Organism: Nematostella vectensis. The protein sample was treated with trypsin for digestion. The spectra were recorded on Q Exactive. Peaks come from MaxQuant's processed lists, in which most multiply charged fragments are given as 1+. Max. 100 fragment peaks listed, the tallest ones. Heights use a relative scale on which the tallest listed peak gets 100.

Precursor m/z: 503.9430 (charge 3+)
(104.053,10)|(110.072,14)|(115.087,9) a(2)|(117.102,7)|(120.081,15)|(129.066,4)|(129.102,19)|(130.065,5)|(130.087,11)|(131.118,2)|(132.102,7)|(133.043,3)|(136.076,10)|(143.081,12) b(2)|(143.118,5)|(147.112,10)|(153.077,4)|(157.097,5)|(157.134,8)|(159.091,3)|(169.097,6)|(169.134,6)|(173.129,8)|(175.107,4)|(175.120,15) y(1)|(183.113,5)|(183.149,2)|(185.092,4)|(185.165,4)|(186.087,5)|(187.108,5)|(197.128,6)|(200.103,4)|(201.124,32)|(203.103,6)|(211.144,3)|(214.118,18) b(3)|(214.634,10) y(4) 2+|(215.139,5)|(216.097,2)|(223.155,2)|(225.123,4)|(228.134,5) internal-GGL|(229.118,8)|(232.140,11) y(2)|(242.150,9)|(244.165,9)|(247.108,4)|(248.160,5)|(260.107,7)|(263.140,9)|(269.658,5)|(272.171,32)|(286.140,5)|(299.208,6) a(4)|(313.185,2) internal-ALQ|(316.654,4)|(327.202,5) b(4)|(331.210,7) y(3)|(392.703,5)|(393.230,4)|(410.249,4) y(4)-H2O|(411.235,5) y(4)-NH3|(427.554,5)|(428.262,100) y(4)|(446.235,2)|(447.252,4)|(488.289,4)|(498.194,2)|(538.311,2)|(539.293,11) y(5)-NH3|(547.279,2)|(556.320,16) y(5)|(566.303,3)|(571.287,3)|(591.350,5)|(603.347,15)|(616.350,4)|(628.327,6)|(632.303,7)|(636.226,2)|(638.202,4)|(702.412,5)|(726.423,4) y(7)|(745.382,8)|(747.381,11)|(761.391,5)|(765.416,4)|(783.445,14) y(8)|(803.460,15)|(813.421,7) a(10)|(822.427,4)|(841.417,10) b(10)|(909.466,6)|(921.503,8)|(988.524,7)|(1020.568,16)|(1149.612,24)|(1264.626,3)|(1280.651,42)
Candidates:
1) AAALQGSQGGLQPVGR - 99%
Elemental formula: C63H108N22O21; Calculated mass: 1508.8059 Da; Mass error: +0.8 ppm; Backbone bonds with an ion: 11 of 15; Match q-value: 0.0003; Observed mass: 1508.807 Da; Residues whose order the peaks leave open: Q5-Q8